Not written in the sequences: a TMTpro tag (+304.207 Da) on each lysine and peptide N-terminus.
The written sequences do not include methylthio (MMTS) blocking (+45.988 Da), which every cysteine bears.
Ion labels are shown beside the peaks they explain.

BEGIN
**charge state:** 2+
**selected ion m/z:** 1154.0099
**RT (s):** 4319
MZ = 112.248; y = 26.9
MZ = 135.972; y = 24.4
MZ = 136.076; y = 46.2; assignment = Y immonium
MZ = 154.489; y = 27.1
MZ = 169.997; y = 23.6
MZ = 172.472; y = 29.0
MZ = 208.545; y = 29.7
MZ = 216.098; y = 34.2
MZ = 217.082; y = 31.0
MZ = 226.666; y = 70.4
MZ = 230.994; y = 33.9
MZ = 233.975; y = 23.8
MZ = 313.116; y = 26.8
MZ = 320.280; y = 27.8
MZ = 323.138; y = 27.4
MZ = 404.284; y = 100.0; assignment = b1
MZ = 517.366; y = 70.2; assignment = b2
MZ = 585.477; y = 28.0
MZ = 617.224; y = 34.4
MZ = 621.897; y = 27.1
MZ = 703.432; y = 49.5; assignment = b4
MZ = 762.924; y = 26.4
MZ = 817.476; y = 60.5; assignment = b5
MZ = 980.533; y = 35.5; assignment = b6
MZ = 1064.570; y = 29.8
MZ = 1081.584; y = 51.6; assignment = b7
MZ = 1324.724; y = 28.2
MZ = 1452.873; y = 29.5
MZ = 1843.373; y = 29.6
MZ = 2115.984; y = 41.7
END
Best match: VLGENYTLEDEEDSQIC
Match confidence: good
Modified residues: only the fixed ones
Mass error: -8.8 ppm
Share of listed intensity explained: 37%
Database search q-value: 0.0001
Protein's organism: Homo sapiens
Specificity: one end was not made by the enzyme
Order not shown by the fragments: G3-E4, L8-C17

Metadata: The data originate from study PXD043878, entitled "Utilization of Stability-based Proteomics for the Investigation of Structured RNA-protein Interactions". Species of origin: Homo sapiens. The sample: strain: LNCaP; material: nuclear lysate. Digest: trypsin. Instrument: Orbitrap Exploris 480, HCD.